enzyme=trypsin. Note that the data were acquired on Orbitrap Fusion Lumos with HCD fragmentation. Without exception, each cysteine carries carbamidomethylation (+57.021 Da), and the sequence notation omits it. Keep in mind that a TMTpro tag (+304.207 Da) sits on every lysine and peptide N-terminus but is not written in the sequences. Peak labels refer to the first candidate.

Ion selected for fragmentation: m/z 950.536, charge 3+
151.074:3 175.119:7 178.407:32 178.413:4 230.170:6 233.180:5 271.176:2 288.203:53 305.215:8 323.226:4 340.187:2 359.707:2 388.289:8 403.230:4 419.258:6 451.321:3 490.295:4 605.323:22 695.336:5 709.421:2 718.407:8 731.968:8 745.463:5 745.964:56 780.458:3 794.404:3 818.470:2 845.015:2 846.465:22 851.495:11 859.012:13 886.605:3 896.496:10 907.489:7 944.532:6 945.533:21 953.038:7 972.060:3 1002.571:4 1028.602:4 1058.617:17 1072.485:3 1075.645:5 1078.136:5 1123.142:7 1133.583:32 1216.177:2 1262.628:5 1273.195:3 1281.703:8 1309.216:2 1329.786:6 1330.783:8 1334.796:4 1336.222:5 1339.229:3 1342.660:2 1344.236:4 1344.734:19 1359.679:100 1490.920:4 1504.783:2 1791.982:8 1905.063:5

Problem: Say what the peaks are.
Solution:
  175.119 y1+ +R
  288.203 y2+ +L
  403.230 y3+ +D
  695.336 y5+ +YE
  794.404 y6+ +V
  907.489 y7+ +L
  1133.583 y9+ +PE
  1262.628 y10+ +E
  1359.679 y11+ +P
  1791.982 y12+ +K
  896.496 y12++
  1905.063 y13+ +L
  953.038 y13++
  1002.571 y14++ +V
  1123.142 y16++ +LQ
  1216.177 y18++ +AD
  419.258 b1+ +N
  490.295 b2+ +A
  605.323 b3+ +D
  718.407 b4+ +L
  846.465 b5+ +Q
  945.533 b6+ +V
  1058.617 b7+ +L
  1490.920 b8+ +K
  745.964 b8++
  859.012 b10++ +PE
  972.060 b12++ +PE
  1028.602 b13++ +L
  1078.136 b14++ +V
  1281.703 b17++ +YED
  271.176 y2-NH3+
  1342.660 y11-NH3+
  1273.195 b17-NH3++
  818.470 a5+
  944.532 parent-H2O+++
  340.187 internal PEL
  305.215 whole tag

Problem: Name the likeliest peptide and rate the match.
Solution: NADLQVLKPEPELVYEDLR - 0.99

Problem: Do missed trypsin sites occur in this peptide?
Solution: Missed sites: 0.